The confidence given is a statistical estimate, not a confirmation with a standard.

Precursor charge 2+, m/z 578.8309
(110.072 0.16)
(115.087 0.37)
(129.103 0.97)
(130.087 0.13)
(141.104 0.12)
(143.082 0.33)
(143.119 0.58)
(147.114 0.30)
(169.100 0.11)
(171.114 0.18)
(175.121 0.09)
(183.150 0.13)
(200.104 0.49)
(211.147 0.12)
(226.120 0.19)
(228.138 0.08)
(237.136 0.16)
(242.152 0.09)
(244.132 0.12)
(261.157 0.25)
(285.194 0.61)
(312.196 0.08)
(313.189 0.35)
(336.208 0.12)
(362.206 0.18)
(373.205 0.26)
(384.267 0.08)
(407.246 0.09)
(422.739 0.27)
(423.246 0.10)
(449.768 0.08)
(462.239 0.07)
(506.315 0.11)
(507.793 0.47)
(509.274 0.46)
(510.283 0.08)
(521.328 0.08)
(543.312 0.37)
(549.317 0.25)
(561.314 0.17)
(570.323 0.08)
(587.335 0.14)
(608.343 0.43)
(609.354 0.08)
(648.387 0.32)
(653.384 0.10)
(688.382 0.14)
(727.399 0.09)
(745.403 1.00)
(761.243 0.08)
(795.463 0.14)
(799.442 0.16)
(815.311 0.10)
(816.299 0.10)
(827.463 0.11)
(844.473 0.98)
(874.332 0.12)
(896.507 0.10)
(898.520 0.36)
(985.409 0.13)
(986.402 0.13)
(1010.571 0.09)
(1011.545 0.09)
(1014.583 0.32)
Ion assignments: 147.114 -> y1 +K, 261.157 -> y2 +N, 362.206 -> y3 +T, 509.274 -> y4 +F, 608.343 -> y5 +V, 745.403 -> y6 +H, 373.205 -> y6++, 844.473 -> y7 +V, 422.739 -> y7++, 1014.583 -> y9 +GI, 507.793 -> y9++, 543.312 -> y10++ +A, 143.082 -> b2 +AA, 200.104 -> b3 +G, 313.189 -> b4 +I, 549.317 -> b6 +VH, 648.387 -> b7 +V, 896.507 -> b9 +FT, 129.103 -> y1-H2O, 130.087 -> y1-NH3, 244.132 -> y2-NH3, 727.399 -> y6-H2O, 115.087 -> a2, 285.194 -> a4, 143.119 -> int. GI-CO, 171.114 -> int. GI, 237.136 -> int. VH, 242.152 -> int. AGI, 462.239 -> int. VFTN, 110.072 -> imm(H)
Interpretation: AAGIVHVFTNK
Posterior probability: 99%
Alternatives: none
Elemental formula: C53H85N15O14
Precursor mass error: +6.2 ppm
Share of listed intensity explained: 73%
Bond coverage: 10 of 10
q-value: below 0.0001
Protein match: Bacterial toxin 44 domain-containing protein (C3Y92_19430, A0A4P6HPR3)
Measured neutral mass: 1155.647 Da
Residues whose order the peaks leave open: none

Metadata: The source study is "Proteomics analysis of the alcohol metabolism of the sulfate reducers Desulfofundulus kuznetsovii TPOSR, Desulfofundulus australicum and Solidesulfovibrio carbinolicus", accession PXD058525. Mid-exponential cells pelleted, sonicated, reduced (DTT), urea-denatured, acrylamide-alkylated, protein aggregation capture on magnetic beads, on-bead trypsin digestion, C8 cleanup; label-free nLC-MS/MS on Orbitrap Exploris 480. The sample: material: cells; genotype: wild type; treatment: electron donor: methanol; dose: 20 mM; medium: sulfate basal medium with cobalt and vitamin B12; time: mid-exponential phase. The digestion used trypsin. Mass spectrometer: Orbitrap Exploris 480. Fragmentation method: HCD.